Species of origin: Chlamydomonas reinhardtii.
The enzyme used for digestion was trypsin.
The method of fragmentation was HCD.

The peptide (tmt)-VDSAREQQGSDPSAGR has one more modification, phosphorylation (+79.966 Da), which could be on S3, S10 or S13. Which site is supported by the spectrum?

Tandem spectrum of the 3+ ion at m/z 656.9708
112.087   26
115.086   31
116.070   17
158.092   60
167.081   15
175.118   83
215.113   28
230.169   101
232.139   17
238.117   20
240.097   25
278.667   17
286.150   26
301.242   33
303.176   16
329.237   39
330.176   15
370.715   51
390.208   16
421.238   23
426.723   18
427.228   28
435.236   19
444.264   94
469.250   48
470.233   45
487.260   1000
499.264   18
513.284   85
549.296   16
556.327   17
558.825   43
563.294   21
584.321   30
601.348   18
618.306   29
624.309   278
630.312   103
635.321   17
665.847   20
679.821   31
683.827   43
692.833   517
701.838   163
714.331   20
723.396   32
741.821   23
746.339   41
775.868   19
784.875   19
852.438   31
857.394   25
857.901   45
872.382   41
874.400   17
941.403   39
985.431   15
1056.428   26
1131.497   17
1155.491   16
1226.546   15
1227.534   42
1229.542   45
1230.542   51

Answer: S3 ((tmt)-VDS(ph)AREQQGSDPSAGR). y13^2 at 679.821, y8 at 746.339 and y9 at 874.400 will fit S3 but will not fit S10. Looking at y5 at 487.260, y13^2 at 679.821 and y8 at 746.339, the match is with S3, not with S13.

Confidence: high
Ion assignments: 112.087 immonium R-NH3; 158.092 y1-NH3; 175.118 y1; 215.113 y2-NH3; 230.169 whole tag; 232.139 y2; 286.150 y3-NH3; 301.242 a1; 303.176 y3; 329.237 b1; 370.715 b5-H3PO4^2; 390.208 y4; 435.236 b6-H3PO4^2; 444.264 b2; 469.250 y5-H2O; 470.233 y5-NH3; 487.260 y5; 499.264 b7-H3PO4^2; 513.284 b3-H3PO4; 563.294 b8-H3PO4^2; 584.321 b4-H3PO4; 624.309 parent-H3PO4^3; 635.321 b10-H3PO4^2; 679.821 y13^2; 692.833 b11-H3PO4^2; 714.331 y14-H3PO4^2; 741.821 b11^2; 746.339 y8; 784.875 b13-H3PO4^2; 874.400 y9; 985.431 y10-NH3; 1131.497 y11